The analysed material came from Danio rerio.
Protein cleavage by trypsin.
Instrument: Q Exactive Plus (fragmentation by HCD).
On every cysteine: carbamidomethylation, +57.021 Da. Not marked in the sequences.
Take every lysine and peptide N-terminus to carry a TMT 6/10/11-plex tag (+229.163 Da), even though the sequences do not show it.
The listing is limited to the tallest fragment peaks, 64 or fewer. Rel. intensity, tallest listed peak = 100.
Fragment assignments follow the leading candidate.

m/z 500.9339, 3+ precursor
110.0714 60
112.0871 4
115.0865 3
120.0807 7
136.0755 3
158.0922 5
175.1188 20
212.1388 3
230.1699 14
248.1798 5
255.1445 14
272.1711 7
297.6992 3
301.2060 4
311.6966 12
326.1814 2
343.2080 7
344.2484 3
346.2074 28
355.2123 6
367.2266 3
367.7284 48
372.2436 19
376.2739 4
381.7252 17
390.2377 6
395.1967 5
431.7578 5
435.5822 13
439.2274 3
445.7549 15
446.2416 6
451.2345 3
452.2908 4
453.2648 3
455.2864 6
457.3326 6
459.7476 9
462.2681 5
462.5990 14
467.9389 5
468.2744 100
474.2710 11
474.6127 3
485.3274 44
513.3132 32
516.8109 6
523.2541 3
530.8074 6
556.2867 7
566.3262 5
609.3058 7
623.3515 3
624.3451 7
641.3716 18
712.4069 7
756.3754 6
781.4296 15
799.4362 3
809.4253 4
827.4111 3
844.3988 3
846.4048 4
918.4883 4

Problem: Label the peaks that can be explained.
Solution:
y1 +R	175.1188
y2 +P	272.1711
y3 +A	343.2080
y5 +GL	513.3132
y6 +Q	641.3716
y7 +A	712.4069
b1 +A	301.2060
b2 +A	372.2436
b3 +L	485.3274
b4++ +H	311.6966
b5++ +S(ph)	395.1967
b8++ +AQG	523.2541
y1-NH3	158.0922
y2-NH3	255.1445
y3-NH3	326.1814
y6-NH3	624.3451
y8-H3PO4	781.4296
y9-H3PO4	918.4883
y9-H3PO4++	459.7476
b5-H3PO4++	346.2074
b6-H3PO4++	381.7252
b7-H3PO4++	445.7549
b9-H3PO4++	530.8074
b10-H3PO4++	566.3262
a2	344.2484
a3	457.3326
precursor-H3PO4+++	468.2744
H immonium	110.0714
R-NH3 immonium	112.0871
cleaved tag	230.1699

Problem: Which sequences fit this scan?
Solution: AALHS(ph)AQGLAPR 99%